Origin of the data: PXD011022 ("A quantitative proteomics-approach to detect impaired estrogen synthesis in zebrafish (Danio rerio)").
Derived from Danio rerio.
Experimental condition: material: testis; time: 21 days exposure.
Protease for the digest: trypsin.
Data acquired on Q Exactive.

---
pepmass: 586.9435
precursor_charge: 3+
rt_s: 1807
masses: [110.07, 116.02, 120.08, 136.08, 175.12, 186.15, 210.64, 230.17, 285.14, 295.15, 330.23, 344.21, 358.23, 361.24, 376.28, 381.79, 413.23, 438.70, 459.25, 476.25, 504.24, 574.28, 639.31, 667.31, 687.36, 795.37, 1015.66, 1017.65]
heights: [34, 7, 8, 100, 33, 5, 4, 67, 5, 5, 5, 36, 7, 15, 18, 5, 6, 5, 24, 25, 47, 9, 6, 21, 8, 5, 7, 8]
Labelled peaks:
mz,ion
110.07,imm(H)
120.08,imm(F)
136.08,imm(Y)
175.12,y1
230.17,intact tag
285.14,int(FH)
295.15,y2-NH3
344.21,b1
459.25,y3
476.25,a2
504.24,b2
574.28,y4
639.31,a3
667.31,b3
687.36,y5
795.37,b4
Proposed sequence: [+229.1629]-NC[+57.0215]YQNYLDFHR
Confidence in the match: very high
Chemical formula: C75[13C]4H112N21[15N]O22S
Share of listed intensity explained: 83%
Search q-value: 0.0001
From protein: Cytochrome c oxidase subunit (cox6b2, Q7SXM1)
Position in protein: 29-39
Stretches of unproven order: N5-Y6, F9-H10